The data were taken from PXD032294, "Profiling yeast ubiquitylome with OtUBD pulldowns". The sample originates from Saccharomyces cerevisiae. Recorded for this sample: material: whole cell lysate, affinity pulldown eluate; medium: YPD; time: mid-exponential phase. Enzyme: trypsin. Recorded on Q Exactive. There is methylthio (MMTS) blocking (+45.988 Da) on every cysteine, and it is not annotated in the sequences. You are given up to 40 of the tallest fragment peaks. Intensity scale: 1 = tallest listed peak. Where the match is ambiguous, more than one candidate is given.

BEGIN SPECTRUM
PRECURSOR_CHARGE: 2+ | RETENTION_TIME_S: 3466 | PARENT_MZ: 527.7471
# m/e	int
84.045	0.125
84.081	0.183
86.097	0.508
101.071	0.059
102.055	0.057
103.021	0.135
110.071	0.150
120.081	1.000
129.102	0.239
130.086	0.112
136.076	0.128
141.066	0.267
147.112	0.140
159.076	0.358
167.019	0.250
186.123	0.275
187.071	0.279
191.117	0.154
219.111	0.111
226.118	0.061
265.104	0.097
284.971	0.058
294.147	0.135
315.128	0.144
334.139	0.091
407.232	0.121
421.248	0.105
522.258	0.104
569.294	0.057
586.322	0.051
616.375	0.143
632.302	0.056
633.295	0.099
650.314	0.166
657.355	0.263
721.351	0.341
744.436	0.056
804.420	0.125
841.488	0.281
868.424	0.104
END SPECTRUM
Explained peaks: 147.11 y1 +K | 294.15 y2 +M(+15.99) | 407.23 y3 +L | 522.26 y4 +D | 650.31 y5 +Q | 721.35 y6 +A | 868.42 y7 +F | 187.07 b2 +GE | 334.14 b3 +F | 129.10 y1-H2O | 130.09 y1-NH3 | 586.32 y5-CH4SO | 632.30 y5-H2O | 633.30 y5-NH3 | 657.36 y6-CH4SO | 804.42 y7-CH4SO | 159.08 a2 | 191.12 int FA-CO | 219.11 int FA | 315.13 int AQD | 84.05 imm E-H2O | 84.08 imm K-NH3 | 86.10 imm L/I | 101.07 imm Q | 102.06 imm E | 120.08 imm F
Sequences that fit:
1. GEFAQDLM(+15.99)K | 0.99
Modified residues: oxidation on M8
Precursor mass error: -0.4 ppm
Matched intensity: 71%
Cleavages seen: 7 of 8
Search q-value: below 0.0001
From protein: Nucleoporin NUP145 (NUP145, P49687)
Observed mass: 1053.480 Da
Order not shown by the fragments: G1-E2